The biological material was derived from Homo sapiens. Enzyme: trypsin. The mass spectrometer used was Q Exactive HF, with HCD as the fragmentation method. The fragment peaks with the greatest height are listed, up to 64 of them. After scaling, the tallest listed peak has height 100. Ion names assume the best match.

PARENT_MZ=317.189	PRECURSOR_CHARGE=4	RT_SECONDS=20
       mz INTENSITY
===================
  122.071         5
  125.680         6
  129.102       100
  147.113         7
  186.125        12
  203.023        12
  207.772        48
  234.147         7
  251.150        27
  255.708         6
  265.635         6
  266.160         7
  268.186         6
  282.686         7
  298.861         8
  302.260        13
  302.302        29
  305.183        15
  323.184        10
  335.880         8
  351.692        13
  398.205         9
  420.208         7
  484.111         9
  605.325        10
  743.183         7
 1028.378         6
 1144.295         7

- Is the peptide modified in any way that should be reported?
  No, none to report.

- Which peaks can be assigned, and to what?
  y1-H2O = 129.102; y1 = 147.113; b2 = 186.125; y2 = 234.147; b5++ = 282.686; y3 = 305.183; y9+++ = 323.184; y7++ = 351.692; internal PGKD = 398.205; y4 = 420.208; y6 = 605.325

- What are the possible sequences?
  1. GKLHKPGKDASK (99%)

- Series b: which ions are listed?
  b2 and b5.

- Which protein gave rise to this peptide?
  Myelin protein P0 (MPZ, P25189), residues 200 to 211.

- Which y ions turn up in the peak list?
  y1, y2, y3, y4, y6, y7 and y9.